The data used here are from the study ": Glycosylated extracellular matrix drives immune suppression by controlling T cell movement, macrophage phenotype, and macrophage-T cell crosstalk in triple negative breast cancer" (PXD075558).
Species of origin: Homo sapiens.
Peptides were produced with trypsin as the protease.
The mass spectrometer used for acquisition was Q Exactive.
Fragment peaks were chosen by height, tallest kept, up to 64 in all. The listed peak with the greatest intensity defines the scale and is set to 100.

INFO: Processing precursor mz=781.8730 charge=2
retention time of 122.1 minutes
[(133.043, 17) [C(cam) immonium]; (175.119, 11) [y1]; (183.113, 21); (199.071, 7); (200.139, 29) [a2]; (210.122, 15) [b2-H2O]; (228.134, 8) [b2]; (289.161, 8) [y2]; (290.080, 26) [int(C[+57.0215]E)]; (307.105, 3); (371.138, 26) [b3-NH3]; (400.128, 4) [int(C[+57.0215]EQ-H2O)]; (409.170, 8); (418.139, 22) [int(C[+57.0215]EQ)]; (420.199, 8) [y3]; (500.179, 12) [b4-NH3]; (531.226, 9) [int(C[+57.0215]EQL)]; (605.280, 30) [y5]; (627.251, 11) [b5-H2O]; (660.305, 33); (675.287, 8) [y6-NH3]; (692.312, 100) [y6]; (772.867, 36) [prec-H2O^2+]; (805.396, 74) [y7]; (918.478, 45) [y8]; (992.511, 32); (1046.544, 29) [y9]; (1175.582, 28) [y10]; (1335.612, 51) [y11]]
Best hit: QVC[+57.0215]EQLISGQMNR, very high, 99%
PTMs: carbamidomethylation on C3
Elemental formula: C62H107N21O22S2
Precursor error: -1.7 ppm
Share of listed intensity explained: 85%
Bonds covered: 10 of 12
Protein match: Collagen alpha-1(XII) chain (COL12A1, Q99715)
Neutral mass: 1561.731 Da
Residues whose order the peaks leave open: Q1-V2, G9-Q10